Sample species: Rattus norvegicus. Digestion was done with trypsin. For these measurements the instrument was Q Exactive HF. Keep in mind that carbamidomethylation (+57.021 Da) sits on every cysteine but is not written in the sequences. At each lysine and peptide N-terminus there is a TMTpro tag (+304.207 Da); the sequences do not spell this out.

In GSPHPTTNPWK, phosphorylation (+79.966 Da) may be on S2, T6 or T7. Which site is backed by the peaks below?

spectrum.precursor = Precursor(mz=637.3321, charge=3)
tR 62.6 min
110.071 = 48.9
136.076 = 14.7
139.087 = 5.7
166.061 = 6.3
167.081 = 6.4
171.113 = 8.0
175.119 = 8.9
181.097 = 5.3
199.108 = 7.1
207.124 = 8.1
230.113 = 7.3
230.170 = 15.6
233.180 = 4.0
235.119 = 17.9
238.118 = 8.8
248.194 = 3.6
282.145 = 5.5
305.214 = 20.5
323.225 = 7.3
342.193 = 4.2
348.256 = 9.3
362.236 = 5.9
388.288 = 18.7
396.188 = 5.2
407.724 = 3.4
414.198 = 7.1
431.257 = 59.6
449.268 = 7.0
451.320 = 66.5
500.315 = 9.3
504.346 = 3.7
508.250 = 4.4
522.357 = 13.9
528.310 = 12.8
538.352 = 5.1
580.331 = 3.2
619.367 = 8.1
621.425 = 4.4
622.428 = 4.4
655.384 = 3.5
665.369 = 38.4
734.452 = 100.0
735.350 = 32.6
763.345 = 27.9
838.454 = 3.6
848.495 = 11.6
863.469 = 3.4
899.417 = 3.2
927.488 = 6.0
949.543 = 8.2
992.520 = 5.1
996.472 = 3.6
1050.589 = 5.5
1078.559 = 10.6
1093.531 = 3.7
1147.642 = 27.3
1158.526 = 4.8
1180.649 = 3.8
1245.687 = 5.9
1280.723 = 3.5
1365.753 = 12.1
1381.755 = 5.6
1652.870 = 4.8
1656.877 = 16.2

So it is S2: GS[Phospho]PHPTTNPWK. With the modification on S2 there is a fit to b4+ at 763.345, y7+ at 1147.642 and y9+ at 1381.755; with it on T6 there is not. There is a fit between b4+ at 763.345, y5+ at 949.543 and y7+ at 1147.642 and S2, and none between b4+ at 763.345, y5+ at 949.543 and y7+ at 1147.642 and T7.

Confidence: 99%
Peak labels: H immonium at 110.071, internal PT-CO at 171.113, internal PT-H2O at 181.097, internal PT at 199.108, internal PH-CO at 207.124, internal PH at 235.119, cleaved tag at 305.214, b1+ at 362.236, internal PTTN at 414.198, b2-H3PO4+ at 431.257, y1+ at 451.320, b3-H3PO4+ at 528.310, b4-H3PO4+ at 665.369, y3+ at 734.452, a4+ at 735.350, b4+ at 763.345, y4+ at 848.495, b6-H3PO4+ at 863.469, y5+ at 949.543, y6+ at 1050.589, b8-H3PO4+ at 1078.559, y7+ at 1147.642, b8-H2O+ at 1158.526, y9+ at 1381.755